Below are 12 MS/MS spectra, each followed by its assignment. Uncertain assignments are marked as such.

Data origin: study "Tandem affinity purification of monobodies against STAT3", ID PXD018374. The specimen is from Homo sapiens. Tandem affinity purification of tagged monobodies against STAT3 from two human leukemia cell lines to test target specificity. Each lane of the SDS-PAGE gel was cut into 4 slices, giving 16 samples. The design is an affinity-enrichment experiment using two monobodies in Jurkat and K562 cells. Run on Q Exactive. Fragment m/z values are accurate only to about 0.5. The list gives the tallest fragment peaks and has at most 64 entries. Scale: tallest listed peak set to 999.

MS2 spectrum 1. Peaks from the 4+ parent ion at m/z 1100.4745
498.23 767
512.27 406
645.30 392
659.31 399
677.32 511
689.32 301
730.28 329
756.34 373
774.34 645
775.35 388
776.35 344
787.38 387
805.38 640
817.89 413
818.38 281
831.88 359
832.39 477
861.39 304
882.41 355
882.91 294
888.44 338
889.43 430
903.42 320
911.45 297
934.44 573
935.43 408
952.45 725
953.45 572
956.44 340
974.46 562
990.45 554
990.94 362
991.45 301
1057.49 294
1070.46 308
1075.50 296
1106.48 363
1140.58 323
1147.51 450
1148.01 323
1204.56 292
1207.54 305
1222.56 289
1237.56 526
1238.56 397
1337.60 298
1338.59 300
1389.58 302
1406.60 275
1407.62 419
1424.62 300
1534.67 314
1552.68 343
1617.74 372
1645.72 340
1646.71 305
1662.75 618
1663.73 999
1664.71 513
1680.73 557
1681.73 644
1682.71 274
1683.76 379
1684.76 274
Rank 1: unidentified

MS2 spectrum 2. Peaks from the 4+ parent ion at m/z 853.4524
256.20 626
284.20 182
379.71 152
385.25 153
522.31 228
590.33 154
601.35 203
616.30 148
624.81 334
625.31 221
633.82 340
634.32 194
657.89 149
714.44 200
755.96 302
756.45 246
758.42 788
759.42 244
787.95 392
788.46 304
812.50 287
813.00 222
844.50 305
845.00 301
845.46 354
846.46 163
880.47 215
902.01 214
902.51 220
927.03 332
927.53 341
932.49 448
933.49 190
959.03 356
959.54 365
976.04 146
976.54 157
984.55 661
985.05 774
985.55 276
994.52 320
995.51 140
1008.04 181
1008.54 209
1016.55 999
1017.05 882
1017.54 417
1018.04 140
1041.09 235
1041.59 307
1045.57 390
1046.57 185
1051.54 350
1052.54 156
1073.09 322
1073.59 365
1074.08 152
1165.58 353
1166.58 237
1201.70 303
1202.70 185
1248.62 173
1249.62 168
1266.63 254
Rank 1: no reliable match

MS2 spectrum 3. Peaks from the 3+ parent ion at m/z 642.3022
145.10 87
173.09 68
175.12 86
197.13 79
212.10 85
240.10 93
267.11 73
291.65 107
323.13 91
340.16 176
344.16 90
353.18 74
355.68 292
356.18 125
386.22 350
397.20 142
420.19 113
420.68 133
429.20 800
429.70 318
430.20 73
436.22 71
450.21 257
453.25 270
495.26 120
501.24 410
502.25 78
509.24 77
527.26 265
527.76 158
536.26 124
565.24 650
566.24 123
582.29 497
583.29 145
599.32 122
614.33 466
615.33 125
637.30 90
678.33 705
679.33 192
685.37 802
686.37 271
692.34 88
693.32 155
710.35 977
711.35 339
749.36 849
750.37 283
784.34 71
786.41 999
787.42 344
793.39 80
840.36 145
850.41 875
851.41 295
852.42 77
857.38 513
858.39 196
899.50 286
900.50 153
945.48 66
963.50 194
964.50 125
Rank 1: no confident match

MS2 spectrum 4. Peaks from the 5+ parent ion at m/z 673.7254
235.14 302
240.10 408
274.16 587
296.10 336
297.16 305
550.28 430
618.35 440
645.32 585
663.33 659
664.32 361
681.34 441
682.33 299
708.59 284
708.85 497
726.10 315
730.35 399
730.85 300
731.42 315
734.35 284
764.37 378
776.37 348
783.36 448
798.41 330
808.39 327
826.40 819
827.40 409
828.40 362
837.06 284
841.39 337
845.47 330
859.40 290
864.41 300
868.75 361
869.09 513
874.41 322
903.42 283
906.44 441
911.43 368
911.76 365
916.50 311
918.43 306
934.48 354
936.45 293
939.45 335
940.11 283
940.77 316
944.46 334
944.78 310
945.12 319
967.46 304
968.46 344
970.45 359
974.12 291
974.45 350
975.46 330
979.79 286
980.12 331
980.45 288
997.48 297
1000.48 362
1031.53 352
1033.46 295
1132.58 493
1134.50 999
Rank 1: none found

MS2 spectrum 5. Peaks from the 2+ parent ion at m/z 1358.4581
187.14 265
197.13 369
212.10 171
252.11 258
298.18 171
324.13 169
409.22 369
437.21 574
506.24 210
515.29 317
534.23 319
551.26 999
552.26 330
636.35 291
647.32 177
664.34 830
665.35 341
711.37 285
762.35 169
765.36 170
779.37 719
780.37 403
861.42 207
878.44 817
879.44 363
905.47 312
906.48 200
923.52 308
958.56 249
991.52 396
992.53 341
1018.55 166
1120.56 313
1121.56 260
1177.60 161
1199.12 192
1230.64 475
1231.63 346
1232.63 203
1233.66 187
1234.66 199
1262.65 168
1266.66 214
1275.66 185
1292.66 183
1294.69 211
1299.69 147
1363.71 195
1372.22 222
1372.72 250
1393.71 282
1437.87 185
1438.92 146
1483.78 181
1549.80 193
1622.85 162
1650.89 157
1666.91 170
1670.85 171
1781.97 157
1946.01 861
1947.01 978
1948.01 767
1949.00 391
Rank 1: unidentified

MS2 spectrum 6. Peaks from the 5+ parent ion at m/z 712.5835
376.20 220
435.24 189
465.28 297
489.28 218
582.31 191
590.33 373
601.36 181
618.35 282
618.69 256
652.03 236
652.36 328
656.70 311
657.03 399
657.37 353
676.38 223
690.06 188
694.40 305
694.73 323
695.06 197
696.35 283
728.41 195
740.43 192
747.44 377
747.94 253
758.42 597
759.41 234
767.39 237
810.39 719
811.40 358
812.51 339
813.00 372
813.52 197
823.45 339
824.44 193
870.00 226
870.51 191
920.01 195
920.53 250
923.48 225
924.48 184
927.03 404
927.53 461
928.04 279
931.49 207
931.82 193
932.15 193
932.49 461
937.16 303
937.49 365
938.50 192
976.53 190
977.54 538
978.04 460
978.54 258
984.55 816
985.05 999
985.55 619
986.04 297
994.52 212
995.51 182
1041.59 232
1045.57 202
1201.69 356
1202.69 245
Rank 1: unidentified

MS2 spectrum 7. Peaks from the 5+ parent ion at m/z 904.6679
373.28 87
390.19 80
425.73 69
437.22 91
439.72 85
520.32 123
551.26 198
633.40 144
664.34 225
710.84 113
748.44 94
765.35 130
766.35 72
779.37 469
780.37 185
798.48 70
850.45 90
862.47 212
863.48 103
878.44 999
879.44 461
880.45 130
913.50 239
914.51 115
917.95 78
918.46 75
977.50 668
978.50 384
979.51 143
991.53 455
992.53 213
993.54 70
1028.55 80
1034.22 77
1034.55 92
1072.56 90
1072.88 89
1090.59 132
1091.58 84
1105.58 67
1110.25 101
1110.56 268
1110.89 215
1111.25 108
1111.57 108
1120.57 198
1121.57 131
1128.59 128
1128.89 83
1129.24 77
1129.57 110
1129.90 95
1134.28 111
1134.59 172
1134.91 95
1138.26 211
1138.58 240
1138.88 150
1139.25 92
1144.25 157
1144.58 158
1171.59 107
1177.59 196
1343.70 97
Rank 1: not identified

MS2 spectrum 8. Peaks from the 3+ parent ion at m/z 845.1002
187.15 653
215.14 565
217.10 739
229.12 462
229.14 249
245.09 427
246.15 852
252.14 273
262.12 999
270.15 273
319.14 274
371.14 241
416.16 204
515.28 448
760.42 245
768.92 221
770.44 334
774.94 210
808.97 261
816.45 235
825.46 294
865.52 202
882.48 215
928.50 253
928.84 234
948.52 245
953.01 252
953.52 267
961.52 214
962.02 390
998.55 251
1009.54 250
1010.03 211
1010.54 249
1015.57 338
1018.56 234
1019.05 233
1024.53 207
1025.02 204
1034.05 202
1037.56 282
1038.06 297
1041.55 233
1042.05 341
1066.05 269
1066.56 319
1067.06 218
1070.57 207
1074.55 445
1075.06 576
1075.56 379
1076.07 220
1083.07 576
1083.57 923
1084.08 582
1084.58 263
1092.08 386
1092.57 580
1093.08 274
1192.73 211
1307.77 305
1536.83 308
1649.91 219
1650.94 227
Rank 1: unknown

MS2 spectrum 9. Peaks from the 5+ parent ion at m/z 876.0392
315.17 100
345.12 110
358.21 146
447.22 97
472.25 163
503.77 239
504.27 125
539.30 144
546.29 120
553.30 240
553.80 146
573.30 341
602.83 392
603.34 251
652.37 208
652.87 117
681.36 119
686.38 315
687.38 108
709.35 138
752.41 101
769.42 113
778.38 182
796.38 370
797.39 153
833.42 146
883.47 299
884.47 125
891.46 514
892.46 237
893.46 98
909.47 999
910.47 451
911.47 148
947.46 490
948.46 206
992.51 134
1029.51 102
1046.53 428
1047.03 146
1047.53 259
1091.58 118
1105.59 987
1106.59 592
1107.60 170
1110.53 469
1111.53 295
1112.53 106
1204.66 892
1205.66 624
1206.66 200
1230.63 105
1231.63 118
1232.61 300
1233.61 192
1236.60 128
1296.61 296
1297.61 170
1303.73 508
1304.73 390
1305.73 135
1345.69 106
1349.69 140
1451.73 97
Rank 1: no reliable match

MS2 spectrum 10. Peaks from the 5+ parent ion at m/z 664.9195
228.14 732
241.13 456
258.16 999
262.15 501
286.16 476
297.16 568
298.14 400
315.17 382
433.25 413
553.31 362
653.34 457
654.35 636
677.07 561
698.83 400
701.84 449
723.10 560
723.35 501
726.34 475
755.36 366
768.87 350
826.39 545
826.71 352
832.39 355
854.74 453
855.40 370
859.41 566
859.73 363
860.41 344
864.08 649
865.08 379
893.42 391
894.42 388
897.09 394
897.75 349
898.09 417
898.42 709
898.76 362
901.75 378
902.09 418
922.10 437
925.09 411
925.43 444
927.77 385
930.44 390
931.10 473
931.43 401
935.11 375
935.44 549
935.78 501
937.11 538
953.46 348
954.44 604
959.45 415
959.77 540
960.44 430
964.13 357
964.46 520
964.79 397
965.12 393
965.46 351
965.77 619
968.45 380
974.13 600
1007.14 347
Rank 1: no reliable match

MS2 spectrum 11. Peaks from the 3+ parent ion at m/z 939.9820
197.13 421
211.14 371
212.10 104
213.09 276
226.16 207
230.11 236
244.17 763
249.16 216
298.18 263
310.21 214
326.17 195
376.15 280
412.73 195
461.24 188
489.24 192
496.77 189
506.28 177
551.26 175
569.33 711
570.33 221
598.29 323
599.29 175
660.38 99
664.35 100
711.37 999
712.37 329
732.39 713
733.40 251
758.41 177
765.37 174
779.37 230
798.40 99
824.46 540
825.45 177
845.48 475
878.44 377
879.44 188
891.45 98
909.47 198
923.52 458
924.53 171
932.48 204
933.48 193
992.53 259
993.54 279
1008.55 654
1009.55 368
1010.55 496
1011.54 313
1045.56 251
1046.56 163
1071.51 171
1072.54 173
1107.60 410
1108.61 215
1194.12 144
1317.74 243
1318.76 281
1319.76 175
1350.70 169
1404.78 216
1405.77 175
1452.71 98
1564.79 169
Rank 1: no confident match

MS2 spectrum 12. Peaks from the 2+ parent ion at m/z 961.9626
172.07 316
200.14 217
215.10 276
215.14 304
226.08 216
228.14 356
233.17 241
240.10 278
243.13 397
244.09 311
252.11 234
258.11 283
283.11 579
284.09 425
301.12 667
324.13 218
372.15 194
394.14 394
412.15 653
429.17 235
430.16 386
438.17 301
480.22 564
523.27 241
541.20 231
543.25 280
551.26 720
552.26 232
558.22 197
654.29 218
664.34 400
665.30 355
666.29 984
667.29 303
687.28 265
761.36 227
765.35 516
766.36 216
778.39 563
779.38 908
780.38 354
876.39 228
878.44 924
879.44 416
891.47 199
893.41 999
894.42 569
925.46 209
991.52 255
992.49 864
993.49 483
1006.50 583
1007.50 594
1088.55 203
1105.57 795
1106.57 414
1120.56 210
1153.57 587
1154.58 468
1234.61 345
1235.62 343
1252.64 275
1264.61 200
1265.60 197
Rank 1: unidentified